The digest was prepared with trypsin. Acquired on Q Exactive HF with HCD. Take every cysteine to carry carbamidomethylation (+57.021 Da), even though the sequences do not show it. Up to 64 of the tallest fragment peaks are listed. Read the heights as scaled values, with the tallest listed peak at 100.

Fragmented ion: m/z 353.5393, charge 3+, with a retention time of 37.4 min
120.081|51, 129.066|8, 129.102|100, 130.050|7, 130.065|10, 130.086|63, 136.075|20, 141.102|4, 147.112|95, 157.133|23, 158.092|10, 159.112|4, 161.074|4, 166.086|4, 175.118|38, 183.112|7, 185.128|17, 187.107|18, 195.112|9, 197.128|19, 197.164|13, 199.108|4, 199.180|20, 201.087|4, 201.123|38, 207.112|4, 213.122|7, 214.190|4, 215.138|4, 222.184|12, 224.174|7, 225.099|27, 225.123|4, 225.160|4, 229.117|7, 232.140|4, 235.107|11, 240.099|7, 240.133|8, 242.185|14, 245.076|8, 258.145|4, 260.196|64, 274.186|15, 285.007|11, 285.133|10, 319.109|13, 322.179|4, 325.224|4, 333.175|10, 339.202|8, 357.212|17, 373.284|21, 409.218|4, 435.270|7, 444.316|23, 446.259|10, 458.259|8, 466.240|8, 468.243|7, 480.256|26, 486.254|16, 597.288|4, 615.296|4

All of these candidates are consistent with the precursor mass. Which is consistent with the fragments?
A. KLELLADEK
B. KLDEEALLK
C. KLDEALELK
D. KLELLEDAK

Answer: B (KLDEEALLK).

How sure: 0.99
Assignments: 129.10 (y1-H2O), 130.09 (y1-NH3), 147.11 (y1), 214.19 (a2), 224.17 (b2-H2O), 225.16 (b2-NH3), 242.19 (b2), 260.20 (y2), 339.20 (b3-H2O), 357.21 (b3), 373.28 (y3), 409.22 (y7²⁺), 444.32 (y4), 458.26 (a4), 468.24 (b4-H2O), 486.25 (b4), 597.29 (b5-H2O), 615.30 (b5)